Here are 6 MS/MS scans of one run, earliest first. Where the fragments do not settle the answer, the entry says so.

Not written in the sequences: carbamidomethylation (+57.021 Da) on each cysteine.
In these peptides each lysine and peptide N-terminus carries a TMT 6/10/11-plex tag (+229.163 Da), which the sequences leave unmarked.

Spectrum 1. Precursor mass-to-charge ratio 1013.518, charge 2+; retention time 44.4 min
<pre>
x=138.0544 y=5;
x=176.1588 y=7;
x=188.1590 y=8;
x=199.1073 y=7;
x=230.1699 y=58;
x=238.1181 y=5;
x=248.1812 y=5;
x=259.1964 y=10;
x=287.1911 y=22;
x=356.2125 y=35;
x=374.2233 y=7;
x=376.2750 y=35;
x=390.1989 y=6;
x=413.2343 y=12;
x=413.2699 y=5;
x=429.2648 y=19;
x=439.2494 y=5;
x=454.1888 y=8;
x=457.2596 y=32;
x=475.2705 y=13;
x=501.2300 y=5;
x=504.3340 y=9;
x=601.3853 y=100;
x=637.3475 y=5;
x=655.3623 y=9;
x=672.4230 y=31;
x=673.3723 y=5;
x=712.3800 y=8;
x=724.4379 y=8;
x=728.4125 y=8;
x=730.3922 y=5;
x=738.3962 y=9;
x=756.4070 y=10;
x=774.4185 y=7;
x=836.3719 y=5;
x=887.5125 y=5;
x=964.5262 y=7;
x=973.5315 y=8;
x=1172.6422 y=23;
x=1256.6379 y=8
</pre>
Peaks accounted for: 199.11: TP internal, 230.17: cleaved tag, 259.20: a1, 287.19: b1, 356.21: b2-H2O, 374.22: b2, 376.28: y1, 457.26: b3-H2O, 475.27: b3, 501.23: PTSSQ internal, 504.33: y2, 601.39: y3, 655.36: b5-H2O, 672.42: y4, 673.37: b5, 756.41: b6-H3PO4, 836.37: b6-H2O, 887.51: y6, 964.53: prec-H3PO4^2, 1172.64: y9, 1256.64: b11-H3PO4
Best hit: GSTPTT(ph)PTSSQAPQK, probability 0.90
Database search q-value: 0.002

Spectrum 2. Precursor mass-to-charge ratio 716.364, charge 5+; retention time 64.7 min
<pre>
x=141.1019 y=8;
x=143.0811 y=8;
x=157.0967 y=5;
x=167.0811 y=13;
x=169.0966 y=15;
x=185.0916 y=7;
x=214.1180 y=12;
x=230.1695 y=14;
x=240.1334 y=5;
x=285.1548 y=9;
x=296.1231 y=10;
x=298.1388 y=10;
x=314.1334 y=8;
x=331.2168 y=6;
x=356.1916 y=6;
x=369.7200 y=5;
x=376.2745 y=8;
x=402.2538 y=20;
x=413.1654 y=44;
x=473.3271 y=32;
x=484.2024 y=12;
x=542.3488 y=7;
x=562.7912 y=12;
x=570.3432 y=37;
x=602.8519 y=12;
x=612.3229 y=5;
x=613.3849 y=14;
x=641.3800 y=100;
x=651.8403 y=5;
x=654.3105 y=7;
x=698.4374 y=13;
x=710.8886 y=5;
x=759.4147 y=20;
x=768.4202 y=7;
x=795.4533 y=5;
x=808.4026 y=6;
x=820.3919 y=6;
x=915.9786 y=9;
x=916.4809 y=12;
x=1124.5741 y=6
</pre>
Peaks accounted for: 141.10: AP-CO internal, 143.08: AA internal, 157.10: PS-CO internal, 167.08: PS-H2O internal, 169.10: AP internal, 185.09: PS internal, 214.12: AAA internal, 230.17: cleaved tag, 240.13: APA internal, 285.15: AAAA internal, 296.12: PSE-H2O internal, 298.14: PAE internal, 314.13: PSE internal, 331.22: b1, 376.27: y1, 402.25: b2, 413.17: PAED internal, 473.33: y2, 484.20: PAEDA internal, 542.35: a4, 570.34: b4, 602.85: y9-H3PO4^2, 613.38: a5, 641.38: b5, 651.84: y9^2, 698.44: y4, 710.89: y11-H3PO4^2, 759.41: y12-H3PO4^2, 808.40: y12^2, 915.98: y15-H3PO4^2, 916.48: y15-H3PO4^2 13C, 1124.57: b10
Best hit: TAPAAPAEDAVAAAAAAPSEPSEPSRPS(ph)PQPK, probability 0.75; TAPAAPAEDAVAAAAAAPSEPSEPS(ph)RPSPQPK, probability 0.15
Positional isomers that this scan does not fully resolve.

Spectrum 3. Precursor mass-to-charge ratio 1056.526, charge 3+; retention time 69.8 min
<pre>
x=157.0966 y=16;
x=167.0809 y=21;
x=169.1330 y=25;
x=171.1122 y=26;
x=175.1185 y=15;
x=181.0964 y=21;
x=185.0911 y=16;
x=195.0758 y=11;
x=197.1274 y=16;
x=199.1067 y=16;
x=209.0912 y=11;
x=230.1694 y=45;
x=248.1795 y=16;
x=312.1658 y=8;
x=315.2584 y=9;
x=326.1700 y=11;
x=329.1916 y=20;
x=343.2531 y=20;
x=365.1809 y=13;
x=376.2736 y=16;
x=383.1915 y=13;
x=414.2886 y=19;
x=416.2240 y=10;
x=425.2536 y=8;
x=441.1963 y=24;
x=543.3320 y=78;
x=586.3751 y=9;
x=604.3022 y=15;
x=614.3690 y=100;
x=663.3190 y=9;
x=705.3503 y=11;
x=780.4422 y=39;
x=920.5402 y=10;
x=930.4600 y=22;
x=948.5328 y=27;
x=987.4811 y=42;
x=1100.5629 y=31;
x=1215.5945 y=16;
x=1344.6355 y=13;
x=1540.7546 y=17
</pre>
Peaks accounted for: 157.10: PS-CO internal, 167.08: PS-H2O internal, 169.13: PV-CO internal, 171.11: LG internal, 175.12: y1, 181.10: PT-H2O internal, 185.09: PS internal, 197.13: PV internal, 199.11: PT internal, 230.17: cleaved tag, 312.17: y3-NH3, 315.26: a1, 326.17: PVE internal, 329.19: y3, 343.25: b1, 383.19: PTPS internal, 414.29: b2, 416.22: y4, 441.20: PVED internal, 543.33: b3, 586.38: a4, 604.30: y6, 614.37: b4, 705.35: y7, 780.44: b6-H3PO4, 930.46: y9, 948.53: b8-H3PO4, 987.48: y10, 1100.56: y11, 1215.59: y12, 1344.64: y13, 1540.75: y15
Best hit: LAEAPS(ph)PAPTPSPTPVEDLGPQTSTSPGR picked at isotope +1, probability 0.98

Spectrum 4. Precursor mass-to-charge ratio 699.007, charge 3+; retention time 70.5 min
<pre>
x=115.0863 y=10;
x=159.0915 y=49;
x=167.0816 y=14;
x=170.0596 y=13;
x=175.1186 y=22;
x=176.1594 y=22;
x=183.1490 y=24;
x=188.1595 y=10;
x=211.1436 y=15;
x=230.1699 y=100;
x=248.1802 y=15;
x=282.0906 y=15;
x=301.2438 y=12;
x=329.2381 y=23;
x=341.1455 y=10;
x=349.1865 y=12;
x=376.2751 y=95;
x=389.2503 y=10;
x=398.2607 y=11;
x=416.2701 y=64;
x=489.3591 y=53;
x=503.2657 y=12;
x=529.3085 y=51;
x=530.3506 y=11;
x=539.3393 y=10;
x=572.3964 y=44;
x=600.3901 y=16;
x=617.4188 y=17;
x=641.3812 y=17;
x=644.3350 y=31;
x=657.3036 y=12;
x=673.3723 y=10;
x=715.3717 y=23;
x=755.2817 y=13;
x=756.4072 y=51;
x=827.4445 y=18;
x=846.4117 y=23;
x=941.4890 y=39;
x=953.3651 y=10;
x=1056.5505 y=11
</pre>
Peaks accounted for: 175.12: y1, 230.17: cleaved tag, 301.24: a1, 329.24: b1, 341.15: PQD internal, 389.25: y3, 398.26: b2-H2O, 416.27: b2, 529.31: y5-H3PO4, 641.38: b4, 644.34: y6-H3PO4, 715.37: y7-H3PO4, 756.41: b5, 827.44: b6, 846.41: y8-H3PO4, 941.49: b7, 1056.55: y10-H3PO4
Best hit: VSPQDANPLMAN(deam)GT(ph)LTR, probability 0.90

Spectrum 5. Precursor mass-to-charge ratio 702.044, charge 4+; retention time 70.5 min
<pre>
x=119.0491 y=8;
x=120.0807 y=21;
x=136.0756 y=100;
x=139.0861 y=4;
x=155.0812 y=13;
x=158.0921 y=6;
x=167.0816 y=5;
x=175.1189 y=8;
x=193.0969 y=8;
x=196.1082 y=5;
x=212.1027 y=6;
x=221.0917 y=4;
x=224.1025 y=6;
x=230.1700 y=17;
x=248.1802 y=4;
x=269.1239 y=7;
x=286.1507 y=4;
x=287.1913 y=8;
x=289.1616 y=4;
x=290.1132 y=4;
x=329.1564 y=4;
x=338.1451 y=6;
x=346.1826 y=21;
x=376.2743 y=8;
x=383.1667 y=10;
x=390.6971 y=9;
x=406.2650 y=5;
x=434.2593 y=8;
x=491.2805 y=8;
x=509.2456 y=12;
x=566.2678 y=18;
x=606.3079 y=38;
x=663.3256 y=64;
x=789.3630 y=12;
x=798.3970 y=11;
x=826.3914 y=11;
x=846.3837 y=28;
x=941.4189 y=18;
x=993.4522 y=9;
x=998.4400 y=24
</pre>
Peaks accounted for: 120.08: immonium F, 136.08: immonium Y, 155.08: GP internal, 158.09: y1-NH3, 175.12: y1, 193.10: GY-CO internal, 212.10: GGP internal, 221.09: GY internal, 230.17: cleaved tag, 269.12: GGGP internal, 287.19: b1, 289.16: y3, 329.16: y4-NH3, 346.18: y4, 383.17: PGGGN internal, 406.27: a2, 434.26: b2, 491.28: b3, 509.25: y5, 566.27: y6, 606.31: b4, 663.33: b5, 789.36: y9-H3PO4, 798.40: a6, 826.39: b6, 846.38: y10-H3PO4, 993.45: y11-H3PO4
Best hit: GFGDGYNGYGGGPGGGNFGGS(ph)PGYGGGR picked at isotope +1, probability 0.85; GFGDGYN(deam)GY(ph)GGGPGGGNFGGSPGYGGGR, probability 0.10

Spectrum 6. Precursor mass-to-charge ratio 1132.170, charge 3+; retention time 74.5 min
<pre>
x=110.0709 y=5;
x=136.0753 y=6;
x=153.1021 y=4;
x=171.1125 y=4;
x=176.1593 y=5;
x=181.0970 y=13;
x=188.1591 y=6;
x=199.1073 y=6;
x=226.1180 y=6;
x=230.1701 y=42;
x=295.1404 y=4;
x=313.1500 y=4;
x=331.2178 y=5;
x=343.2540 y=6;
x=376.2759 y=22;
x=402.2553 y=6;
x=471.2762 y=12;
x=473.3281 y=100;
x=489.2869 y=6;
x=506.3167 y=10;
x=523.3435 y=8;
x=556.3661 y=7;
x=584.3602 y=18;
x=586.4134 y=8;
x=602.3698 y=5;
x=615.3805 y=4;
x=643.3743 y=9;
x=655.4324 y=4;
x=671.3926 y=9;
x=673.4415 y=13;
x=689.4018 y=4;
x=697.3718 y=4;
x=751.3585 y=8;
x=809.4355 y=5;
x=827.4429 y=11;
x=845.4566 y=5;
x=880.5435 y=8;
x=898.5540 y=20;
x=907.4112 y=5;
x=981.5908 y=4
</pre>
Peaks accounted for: 136.08: immonium Y, 171.11: TP-CO internal, 181.10: TP-H2O internal, 199.11: TP internal, 226.12: PQ internal, 230.17: cleaved tag, 295.14: PQS-H2O internal, 313.15: PQS internal, 331.22: b1, 376.28: y1, 402.26: b2, 471.28: b3-H2O, 473.33: y2, 489.29: b3, 584.36: b4-H2O, 586.41: y3, 602.37: b4, 655.43: y4-H2O, 671.39: b5-H2O, 673.44: y4, 689.40: b5, 845.46: b7-H3PO4, 880.54: y6-H2O, 898.55: y6, 981.59: y7-H3PO4
Best hit: TASISSS(ph)PS(ph)EGTPTVGSYGCT(ph)PQSLPK, probability 0.55; TASISS(ph)SPS(ph)EGTPTVGSYGCT(ph)PQSLPK, probability 0.20; TASISS(ph)S(ph)PSEGTPTVGSYGCT(ph)PQSLPK, probability 0.05; other, probability 0.20
Positional isomers that this scan does not fully resolve.

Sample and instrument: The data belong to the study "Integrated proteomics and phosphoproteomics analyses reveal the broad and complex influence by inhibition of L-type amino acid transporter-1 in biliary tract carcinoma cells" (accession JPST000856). Sample: Homo sapiens. Experimental condition: strain: KKU-213; material: biliary tract cancer cells; extract: IMAC phosphopeptide enrichment. Protein digestion was performed with trypsin. Data were collected on Q Exactive.